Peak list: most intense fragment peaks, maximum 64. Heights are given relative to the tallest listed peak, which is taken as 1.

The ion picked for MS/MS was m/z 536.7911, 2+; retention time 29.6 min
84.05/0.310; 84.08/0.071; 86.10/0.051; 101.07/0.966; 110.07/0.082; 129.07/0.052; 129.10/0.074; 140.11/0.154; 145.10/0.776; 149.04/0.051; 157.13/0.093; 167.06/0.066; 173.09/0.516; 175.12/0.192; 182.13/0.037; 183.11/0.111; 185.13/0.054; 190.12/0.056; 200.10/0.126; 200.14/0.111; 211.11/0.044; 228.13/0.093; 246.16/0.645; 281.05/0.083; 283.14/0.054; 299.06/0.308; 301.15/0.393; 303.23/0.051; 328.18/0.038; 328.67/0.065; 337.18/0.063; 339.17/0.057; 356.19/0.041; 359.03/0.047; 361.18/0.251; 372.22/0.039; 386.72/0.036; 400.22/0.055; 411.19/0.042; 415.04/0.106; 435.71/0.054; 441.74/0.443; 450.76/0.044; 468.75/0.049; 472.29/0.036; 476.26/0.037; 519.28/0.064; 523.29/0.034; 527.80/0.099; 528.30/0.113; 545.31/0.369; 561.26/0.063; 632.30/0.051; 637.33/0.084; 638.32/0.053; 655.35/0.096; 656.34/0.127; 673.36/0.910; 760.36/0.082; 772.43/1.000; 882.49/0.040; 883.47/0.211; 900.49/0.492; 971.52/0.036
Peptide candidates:
* TAQVQK(prop)DAR - 90%
Mods: propionylation on K6
Matched intensity: 77%
Bonds covered: 8 of 8
Organism: Homo sapiens
Stretches of unproven order: none
Fragment ions: 175.12 -> y1, 246.16 -> y2, 361.18 -> y3, 545.31 -> y4, 673.36 -> y5, 337.18 -> y5 2+, 772.43 -> y6, 386.72 -> y6 2+, 900.49 -> y7, 971.52 -> y8, 173.09 -> b2, 301.15 -> b3, 400.22 -> b4, 655.35 -> y5-H2O, 656.34 -> y5-NH3, 328.18 -> y5-H2O 2+, 328.67 -> y5-NH3 2+, 882.49 -> y7-H2O, 883.47 -> y7-NH3, 441.74 -> y7-H2O 2+, 283.14 -> b3-H2O, 145.10 -> a2, 372.22 -> a4, 200.10 -> int AQ, 200.14 -> int QV-CO, 228.13 -> int QV, 356.19 -> int QVQ, 84.05 -> imm. Q-NH3, 101.07 -> imm. Q

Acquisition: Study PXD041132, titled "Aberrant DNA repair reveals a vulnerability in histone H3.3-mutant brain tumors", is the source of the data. Sample from Homo sapiens. Sample conditions: strain: U2OS; material: cells (histone gel bands from total extract). enzyme=trypsin. Peptides were fragmented with HCD and the spectra were recorded on Q Exactive HF.